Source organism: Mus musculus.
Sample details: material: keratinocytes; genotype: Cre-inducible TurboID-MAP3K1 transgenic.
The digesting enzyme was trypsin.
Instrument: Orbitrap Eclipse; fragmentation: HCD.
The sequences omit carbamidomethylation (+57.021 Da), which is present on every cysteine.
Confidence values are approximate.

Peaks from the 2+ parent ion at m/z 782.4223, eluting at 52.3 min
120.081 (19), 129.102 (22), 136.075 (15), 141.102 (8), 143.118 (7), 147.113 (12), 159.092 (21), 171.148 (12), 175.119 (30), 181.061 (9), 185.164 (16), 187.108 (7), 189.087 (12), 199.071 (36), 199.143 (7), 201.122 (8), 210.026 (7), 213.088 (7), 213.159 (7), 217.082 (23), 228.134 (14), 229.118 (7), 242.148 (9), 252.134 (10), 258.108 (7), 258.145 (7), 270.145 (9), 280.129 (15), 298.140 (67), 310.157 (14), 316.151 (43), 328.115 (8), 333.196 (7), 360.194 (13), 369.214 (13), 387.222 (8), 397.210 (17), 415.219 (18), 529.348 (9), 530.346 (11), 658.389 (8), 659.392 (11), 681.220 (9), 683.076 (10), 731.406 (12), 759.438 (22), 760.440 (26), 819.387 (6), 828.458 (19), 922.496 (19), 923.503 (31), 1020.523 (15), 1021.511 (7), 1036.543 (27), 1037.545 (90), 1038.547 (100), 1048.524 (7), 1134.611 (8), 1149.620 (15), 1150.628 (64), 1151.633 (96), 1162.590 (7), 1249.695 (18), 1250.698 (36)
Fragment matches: y1 +R (175.119), y4 +QLL (529.348), y5 +E (658.389), y6 +T (759.438), y7 +Y (922.496), y8 +N (1036.543), y9 +I (1149.620), b2 +ES (217.082), b3 +V (316.151), b4 +V (415.219), b2-H2O (199.071), b3-H2O (298.140), b4-H2O (397.210), a2 (189.087), a4 (387.222), imm(Y) (136.075)
Putative peptide: ESVVINYTEQLLR 0.99
Mods: none
Precursor mass error: -0.2 ppm
Share of listed intensity explained: 30%
Cleavages seen: 9 of 12
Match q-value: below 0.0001
Protein's organism: Mus musculus